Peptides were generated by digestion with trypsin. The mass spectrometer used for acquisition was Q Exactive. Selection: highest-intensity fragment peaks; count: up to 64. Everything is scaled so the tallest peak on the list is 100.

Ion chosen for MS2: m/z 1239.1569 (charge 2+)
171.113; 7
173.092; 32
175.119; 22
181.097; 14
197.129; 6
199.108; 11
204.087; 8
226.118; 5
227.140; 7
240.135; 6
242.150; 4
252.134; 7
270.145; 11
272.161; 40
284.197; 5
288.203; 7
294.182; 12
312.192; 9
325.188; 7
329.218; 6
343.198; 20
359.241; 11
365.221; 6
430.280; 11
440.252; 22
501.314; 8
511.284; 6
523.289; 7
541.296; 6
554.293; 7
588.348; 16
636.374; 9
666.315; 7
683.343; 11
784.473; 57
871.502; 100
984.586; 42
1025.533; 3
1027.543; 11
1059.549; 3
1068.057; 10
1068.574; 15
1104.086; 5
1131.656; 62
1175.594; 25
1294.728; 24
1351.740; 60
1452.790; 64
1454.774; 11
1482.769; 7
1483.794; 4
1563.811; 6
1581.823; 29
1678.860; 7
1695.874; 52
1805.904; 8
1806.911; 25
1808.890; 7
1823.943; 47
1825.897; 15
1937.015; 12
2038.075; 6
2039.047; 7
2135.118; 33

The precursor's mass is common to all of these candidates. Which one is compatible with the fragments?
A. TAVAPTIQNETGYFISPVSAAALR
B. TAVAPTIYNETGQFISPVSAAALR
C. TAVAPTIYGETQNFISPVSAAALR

Choice A (TAVAPTIQNETGYFISPVSAAALR). The counts of b and y ions that match are 26 for A, 20 for B and 20 for C.

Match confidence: 0.99
Ions assigned: 871.502 = y9 | 1452.790 = y14 | 1131.656 = y11 | 1351.740 = y13 | 784.473 = y8 | 1695.874 = y16 | 1823.943 = y17 | 984.586 = y10 | 272.161 = b3 | 2135.118 = y20 | 173.092 = b2 | 1581.823 = y15 | 1806.911 = y17-NH3 | 1294.728 = y12 | 175.119 = y1 | 440.252 = b5 | 343.198 = b4 | 588.348 = y6 | 181.097 = int PT-H2O | 294.182 = int PTI-H2O | 1937.015 = y18 | 199.108 = int PT | 359.241 = y3 | 270.145 = int APT | 430.280 = y4 | 1068.057 = y20 2+ | 636.374 = b7-H2O | 312.192 = int PTI | 501.314 = y5 | 325.188 = b4-H2O | 171.113 = int AV | 1678.860 = y16-NH3 | 523.289 = b6-H2O | 252.134 = int APT-H2O | 554.293 = int PTIQN | 288.203 = y2 | 1563.811 = y15-H2O | 2038.075 = y19 | 541.296 = b6 | 197.129 = int PV | 242.150 = int IQ | 1025.533 = b10 | 1059.549 = y20-NH3 2+